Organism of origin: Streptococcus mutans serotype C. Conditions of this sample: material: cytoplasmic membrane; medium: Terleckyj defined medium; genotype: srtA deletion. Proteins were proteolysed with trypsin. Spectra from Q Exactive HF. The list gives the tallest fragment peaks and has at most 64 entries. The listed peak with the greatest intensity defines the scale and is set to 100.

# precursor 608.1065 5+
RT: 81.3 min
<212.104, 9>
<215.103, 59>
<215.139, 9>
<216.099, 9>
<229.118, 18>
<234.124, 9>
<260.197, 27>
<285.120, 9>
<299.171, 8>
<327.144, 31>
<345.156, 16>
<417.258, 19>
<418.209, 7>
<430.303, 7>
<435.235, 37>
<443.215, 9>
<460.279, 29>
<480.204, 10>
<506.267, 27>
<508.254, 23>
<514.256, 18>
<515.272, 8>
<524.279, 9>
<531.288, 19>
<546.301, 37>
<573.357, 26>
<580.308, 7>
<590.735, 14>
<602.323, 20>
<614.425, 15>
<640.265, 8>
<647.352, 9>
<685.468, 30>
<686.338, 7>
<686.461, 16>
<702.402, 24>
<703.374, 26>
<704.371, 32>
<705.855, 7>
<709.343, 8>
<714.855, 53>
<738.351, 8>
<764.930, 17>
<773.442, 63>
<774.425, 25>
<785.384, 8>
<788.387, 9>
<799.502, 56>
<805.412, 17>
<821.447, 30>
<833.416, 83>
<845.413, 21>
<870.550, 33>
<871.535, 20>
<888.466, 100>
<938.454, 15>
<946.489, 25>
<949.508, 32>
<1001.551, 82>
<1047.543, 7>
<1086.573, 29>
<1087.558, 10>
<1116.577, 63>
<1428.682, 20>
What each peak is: 435.235 (y3 +PYR) | 506.267 (y4 +A) | 821.447 (y7 +TLT) | 949.508 (y8 +Q) | 1086.573 (y9 +H) | 1428.682 (y12 +PNM) | 714.855 (y12++) | 788.387 (y13++ +F) | 845.413 (y14++ +N) | 938.454 (y16++ +SV) | 417.258 (b3 +RFI) | 546.301 (b4 +E) | 647.352 (b5 +T) | 704.371 (b6 +G) | 833.416 (b7 +E) | 946.489 (b8 +I) | 1047.543 (b9 +T) | 524.279 (b9++) | 418.209 (y3-NH3) | 702.402 (y6-H2O) | 703.374 (y6-NH3) | 705.855 (y12-H2O++) | 515.272 (b9-H2O++) | 805.412 (a7) | 480.204 (internal PNMH)
Top candidate: RFIETGEITNSVNFPNMHQTLTAPYR
Estimated confidence: very high, 99%
Other candidates: n/a
Modifications: none
Calculated monoisotopic mass: 3035.4923 Da
Error: +1.2 ppm
Bond coverage: 16 of 25
Precursor neutral mass: 3035.496 Da